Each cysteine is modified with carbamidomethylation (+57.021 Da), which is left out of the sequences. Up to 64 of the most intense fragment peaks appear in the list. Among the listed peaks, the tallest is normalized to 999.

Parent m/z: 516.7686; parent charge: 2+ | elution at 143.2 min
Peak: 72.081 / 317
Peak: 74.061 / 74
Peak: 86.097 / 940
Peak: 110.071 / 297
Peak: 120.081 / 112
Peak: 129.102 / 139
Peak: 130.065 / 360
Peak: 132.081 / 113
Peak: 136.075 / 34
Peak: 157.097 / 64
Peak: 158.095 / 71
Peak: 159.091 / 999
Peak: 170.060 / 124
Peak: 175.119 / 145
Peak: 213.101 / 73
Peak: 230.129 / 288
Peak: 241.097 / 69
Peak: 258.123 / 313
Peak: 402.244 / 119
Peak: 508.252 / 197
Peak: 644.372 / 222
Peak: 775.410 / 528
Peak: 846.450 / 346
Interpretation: WAMEIINR, probability 0.99
Mass error: +0.4 ppm
Intensity explained: 69%
Cleavages seen: 5 of 7
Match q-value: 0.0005
From protein: DNA polymerase III subunit alpha (dnaEA, Q88MG5)
Residues: 569-576
Protein's organism: Pseudomonas putida
Residues whose order the peaks leave open: E4-I5, I6-N7
What each peak is:
Peak: 72.081 / 317 none
Peak: 74.061 / 74 none
Peak: 86.097 / 940 L/I immonium
Peak: 110.071 / 297 none
Peak: 120.081 / 112 none
Peak: 129.102 / 139 none
Peak: 130.065 / 360 none
Peak: 132.081 / 113 none
Peak: 136.075 / 34 none
Peak: 157.097 / 64 none
Peak: 158.095 / 71 none
Peak: 159.091 / 999 W immonium
Peak: 170.060 / 124 none
Peak: 175.119 / 145 y1
Peak: 213.101 / 73 none
Peak: 230.129 / 288 a2
Peak: 241.097 / 69 none
Peak: 258.123 / 313 b2
Peak: 402.244 / 119 y3
Peak: 508.252 / 197 prec-NH3^2
Peak: 644.372 / 222 y5
Peak: 775.410 / 528 y6
Peak: 846.450 / 346 y7

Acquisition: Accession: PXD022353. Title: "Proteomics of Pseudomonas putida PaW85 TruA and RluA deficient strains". The specimen is from Pseudomonas putida KT2440. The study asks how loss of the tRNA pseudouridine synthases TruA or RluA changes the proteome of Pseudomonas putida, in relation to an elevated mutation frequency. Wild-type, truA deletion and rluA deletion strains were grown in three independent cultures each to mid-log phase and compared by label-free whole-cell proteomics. Proteolysis: trypsin. Spectra from LTQ Orbitrap XL.